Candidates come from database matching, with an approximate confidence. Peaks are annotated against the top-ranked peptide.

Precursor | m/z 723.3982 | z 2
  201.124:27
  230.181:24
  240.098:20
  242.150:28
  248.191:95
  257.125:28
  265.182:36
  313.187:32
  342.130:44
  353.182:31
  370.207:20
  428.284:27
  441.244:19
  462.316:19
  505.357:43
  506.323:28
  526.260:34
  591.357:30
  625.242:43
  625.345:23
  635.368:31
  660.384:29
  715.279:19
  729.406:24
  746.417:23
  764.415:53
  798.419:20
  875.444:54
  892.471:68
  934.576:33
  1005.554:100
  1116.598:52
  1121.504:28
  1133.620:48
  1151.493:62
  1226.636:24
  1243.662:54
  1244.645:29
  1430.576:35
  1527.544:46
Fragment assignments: 265.18 -> y2 +NK(+4.03), 506.32 -> y4 +LQ, 635.37 -> y5 +E, 764.42 -> y6 +E, 892.47 -> y7 +Q, 1005.55 -> y8 +L, 1133.62 -> y9 +Q, 313.19 -> b3 +ALQ, 441.24 -> b4 +Q, 875.44 -> y7-NH3, 1116.60 -> y9-NH3, 1243.66 -> y10-H2O, 1244.65 -> y10-NH3, 242.15 -> int. LQ, 257.13 -> int. QQ, 370.21 -> int. LQQ
Possible sequences:
#1 ALQQLQEELQNK(+4.03) (near certain)
PTMs: a SILAC label on K12 | Calculated monoisotopic mass: 1444.7824 Da | Error: -0.4 ppm | Intensity explained: 46% | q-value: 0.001 | Protein match: Myomegalin (PDE4DIP, Q5VU43) | Residues: 403-414 | Neutral mass: 1444.782 Da

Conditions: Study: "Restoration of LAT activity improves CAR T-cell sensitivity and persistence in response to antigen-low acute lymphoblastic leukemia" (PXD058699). This one is from Homo sapiens. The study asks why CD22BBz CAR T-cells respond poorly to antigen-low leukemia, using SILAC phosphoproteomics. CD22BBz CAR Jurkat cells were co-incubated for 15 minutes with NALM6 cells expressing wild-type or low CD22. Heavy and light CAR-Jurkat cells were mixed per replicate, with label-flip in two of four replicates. Proteolysis was carried out with trypsin. MS used: Q Exactive HF-X. Fragment m/z values are singly charged equivalents where a charge could be assigned, and as recorded otherwise.